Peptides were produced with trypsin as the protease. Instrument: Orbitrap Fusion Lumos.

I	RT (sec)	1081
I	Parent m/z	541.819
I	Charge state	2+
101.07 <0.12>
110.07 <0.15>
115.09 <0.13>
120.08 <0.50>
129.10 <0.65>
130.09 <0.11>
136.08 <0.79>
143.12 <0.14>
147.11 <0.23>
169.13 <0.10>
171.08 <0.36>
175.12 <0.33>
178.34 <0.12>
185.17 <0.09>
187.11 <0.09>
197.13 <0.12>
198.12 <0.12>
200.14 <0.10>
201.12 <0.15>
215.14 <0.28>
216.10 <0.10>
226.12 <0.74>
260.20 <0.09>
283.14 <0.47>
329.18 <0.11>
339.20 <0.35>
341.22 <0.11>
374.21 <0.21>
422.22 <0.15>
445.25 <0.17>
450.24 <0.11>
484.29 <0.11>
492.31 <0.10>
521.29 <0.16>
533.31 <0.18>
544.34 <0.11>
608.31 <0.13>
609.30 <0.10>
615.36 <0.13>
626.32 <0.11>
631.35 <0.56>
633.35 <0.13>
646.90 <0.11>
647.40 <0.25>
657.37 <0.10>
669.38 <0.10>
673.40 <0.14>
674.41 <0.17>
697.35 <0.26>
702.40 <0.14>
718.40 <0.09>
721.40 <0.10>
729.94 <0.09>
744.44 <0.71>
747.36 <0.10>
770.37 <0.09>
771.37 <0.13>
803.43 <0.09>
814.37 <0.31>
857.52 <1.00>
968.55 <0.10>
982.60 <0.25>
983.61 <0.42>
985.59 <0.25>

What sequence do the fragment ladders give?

Precursor at m/z 541.819 and 2+, hence neutral mass 1081.623 Da.

The y-ion series, read from the C-terminus, with a start of 19.018 (water plus a proton):
y1 175.12: +156.10 = R
y3 374.21: +199.09 = a gap that fits A + Q (order open)
y4 445.25: +71.04 = A
y6 631.35: +186.10 = a gap that fits S + V (order open)
y7 744.44: +113.09 = L/I
y8 857.52: +113.08 = L/I
y9 985.59: +128.07 = Q
MH+ - last y ion: 97.04 = P

For the b series, read from the N-terminus and start from a proton (1.007):
b2 226.12: +225.11 = a gap that fits P + Q (order open)
b3 339.20: +113.08 = L/I

These singly charged ions give only part of the sequence: PQLL<gap 186.10>A<gap 199.09>R. L stands for leucine or isoleucine, which have the same mass.

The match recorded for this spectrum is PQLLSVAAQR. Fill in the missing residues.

Gap 186.10 -> SV (186.100)
Gap 199.09 -> AQ (199.096)
Its calculated mass is 1081.624 Da, and the precursor gives 1081.623.

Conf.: 0.99
Interpreted peaks: 101.07: imm. Q, 175.12: y1, 198.12: a2, 226.12: b2, 329.18: int(SVAA), 339.20: b3, 374.21: y3, 445.25: y4, 484.29: y9-18^2, 533.31: precursor-17^2, 631.35: y6, 744.44: y7, 857.52: y8, 968.55: y9-17, 985.59: y9